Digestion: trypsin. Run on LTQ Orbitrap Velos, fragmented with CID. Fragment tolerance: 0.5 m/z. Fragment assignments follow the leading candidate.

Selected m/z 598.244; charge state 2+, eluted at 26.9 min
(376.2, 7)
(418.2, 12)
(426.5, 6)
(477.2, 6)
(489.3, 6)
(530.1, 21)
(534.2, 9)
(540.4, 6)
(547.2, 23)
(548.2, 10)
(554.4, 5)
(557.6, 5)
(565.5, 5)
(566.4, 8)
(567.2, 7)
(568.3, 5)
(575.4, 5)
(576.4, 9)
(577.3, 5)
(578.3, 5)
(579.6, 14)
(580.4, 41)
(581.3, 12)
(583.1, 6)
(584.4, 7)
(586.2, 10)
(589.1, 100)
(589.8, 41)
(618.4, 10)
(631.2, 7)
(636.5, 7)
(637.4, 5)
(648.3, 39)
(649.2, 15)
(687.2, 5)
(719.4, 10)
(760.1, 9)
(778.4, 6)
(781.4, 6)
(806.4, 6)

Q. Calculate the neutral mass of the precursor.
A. Result 1194.473 Da; calc: (m/z − 1.00728) × 2.

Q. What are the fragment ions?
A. 418.2 is y3 +QDR, 547.2 is y4 +E, 648.3 is y5 +T, 719.4 is y6 +A, 806.4 is y7 +S, 477.2 is b4, 548.2 is b5 +A, 649.2 is b6 +T, 778.4 is b7 +E, 530.1 is b5-H2O or y4-NH3, 589.1 is precursor-H2O²⁺

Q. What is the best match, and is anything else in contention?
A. (-17.03)-QDYSATEQDR
P(correct): 0.99

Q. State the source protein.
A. Phosphate ABC transporter substrate-binding protein PstS family protein (pstS, A0A558GDQ5), residues 222 to 231 (shared; other genes: 2).

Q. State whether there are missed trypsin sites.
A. There are none.